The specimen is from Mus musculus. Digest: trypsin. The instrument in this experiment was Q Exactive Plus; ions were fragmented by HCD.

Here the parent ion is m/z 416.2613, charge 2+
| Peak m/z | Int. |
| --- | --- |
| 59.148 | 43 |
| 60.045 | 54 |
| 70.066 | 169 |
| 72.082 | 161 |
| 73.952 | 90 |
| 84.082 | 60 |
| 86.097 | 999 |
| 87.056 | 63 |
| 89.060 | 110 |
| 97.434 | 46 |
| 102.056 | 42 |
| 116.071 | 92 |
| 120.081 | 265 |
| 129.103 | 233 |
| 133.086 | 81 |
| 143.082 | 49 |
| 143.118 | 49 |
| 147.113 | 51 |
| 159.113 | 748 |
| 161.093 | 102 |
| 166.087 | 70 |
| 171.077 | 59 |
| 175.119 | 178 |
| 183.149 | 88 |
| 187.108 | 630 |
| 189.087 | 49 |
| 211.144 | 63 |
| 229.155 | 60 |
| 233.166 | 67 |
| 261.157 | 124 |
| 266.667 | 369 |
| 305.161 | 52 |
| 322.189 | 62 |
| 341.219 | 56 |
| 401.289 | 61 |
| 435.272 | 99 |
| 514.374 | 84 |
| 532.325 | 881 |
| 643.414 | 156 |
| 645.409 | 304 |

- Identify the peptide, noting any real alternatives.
  - SVLPIFR | very strong, 99%

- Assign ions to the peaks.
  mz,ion
60.045,a1
70.066,immonium P
72.082,immonium V
86.097,immonium L/I
120.081,immonium F
159.113,a2
175.119,y1
183.149,int. LP-CO
187.108,b2
211.144,int. LP
266.667,y4++
305.161,y2-NH3
322.189,y2
435.272,y3
532.325,y4
645.409,y5

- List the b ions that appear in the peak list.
  b2.